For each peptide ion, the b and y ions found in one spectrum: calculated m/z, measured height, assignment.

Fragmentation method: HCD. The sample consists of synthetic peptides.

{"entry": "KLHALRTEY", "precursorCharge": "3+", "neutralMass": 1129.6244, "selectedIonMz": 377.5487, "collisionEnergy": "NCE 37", "mz_values": [182.081,190.126,242.186,379.245,412.171,445.230,450.282,563.366,568.273,681.357,752.394,889.453], "intensity_values": [64,7,5,16,2,36,4,3,44,64,100,7], "annotation": ["y1","b3++","b2","b3","y3","y7++","b4","b5","y4","y5","y6","y7"]}

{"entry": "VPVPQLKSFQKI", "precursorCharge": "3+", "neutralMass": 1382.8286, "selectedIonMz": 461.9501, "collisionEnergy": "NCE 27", "mz_values": [132.102,197.128,260.197,296.197,311.682,375.729,388.255,432.271,496.300,521.308,535.324,544.827,562.827,594.361,622.356,626.874,634.392,642.887,750.451,863.535,991.594,1088.646], "intensity_values": [2,18,3,1,1,1,1,1,1,1,2,100,1,16,3,1,2,28,2,2,1,8], "annotation": ["y1","b2","y2","b3","y5++","y6++","y3","y7++","y8++","b5","y4","y9++","b10++","y10++","y5","b11++","b6","y11++","y6","y7","y8","y9"]}

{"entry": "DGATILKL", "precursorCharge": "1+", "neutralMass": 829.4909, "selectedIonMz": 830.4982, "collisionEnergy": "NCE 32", "mz_values": [173.056,244.093,260.197,345.140,373.281,458.225,486.365,571.309,587.413,658.450,699.404,715.471], "intensity_values": [5,24,75,92,55,100,16,41,9,3,6,16], "annotation": ["b2","b3","y2","b4","y3","b5","y4","b6","y5","y6","b7","y7"]}

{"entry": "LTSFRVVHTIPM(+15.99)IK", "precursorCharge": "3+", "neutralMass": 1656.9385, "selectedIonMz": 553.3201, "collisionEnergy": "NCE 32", "mz_values": [147.113,215.139,260.197,303.174,352.708,402.242,407.232,428.241,470.772,504.285,521.296,577.838,605.341,617.369,626.364,678.895,699.882,704.409,718.417,722.411,756.424,772.935,803.477,855.476,940.536,1041.584,1154.668], "intensity_values": [24,27,11,2,2,2,22,10,28,100,26,13,8,16,4,8,10,13,20,57,3,52,43,8,23,20,6], "annotation": ["y1","b2","y2","b5++","b6++","b7++","y3","y7++","b8++","y4","b9++","b10++","b5","y5","b11++","y11++","b12++","b6","y6","y12++","b13++","y13++","b7","y7","b8","b9","b10"]}

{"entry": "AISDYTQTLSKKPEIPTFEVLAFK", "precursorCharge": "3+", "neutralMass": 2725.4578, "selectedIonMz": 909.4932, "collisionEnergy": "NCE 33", "mz_values": [147.113,185.128,272.160,294.181,365.218,387.187,478.302,526.295,550.251,577.371,651.298,695.884,706.413,759.932,781.907,838.449,853.482,867.495,880.405,924.037,954.529,974.561,1038.591,1051.582,1075.554,1089.115,1125.089,1164.666,1170.646,1228.160,1271.676,1293.709,1336.711,1390.762,1518.857,1646.952,1733.984], "intensity_values": [27,86,15,39,33,22,28,18,7,16,7,7,10,8,3,4,16,12,5,4,13,11,9,100,6,24,7,9,15,9,42,4,10,75,13,4,5], "annotation": ["y1","b2","b3","y2","y3","b4","y4","y9++","b5","y5","b6","y12++","y6","y13++","b14++","b15++","y7","y15++","b8","y16++","y8","y17++","y18++","y9","b19++","y19++","b20++","y10","y20++","y21++","y22++","y11","b12","y12","y13","y14","y15"]}

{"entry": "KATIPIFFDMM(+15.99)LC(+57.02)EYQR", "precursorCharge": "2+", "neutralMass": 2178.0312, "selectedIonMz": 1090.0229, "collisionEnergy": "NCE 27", "mz_values": [175.119,200.139,301.187,414.271,466.241,595.283,624.408,755.314,771.476,868.398,883.391,918.545,939.933,990.457,1025.975,1033.572,1146.474,1261.501,1408.569,1555.638,1765.775], "intensity_values": [4,4,4,100,7,4,16,14,10,3,50,4,8,4,7,16,18,11,11,13,36], "annotation": ["y1","b2","b3","b4","y3","y4","b6","y5","b7","y6","y13++","b8","y14++","y15++","y16++","b9","y8","y9","y10","y11","y13"]}

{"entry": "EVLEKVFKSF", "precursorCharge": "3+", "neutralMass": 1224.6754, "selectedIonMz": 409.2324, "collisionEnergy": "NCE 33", "mz_values": [166.086,229.118,253.118,342.202,378.226,381.213,442.747,499.289,528.282,627.350,755.445,884.488], "intensity_values": [100,5,46,5,34,66,9,23,61,39,29,15], "annotation": ["y1","b2","y2","b3","y6++","y3","y7++","y8++","y4","y5","y6","y7"]}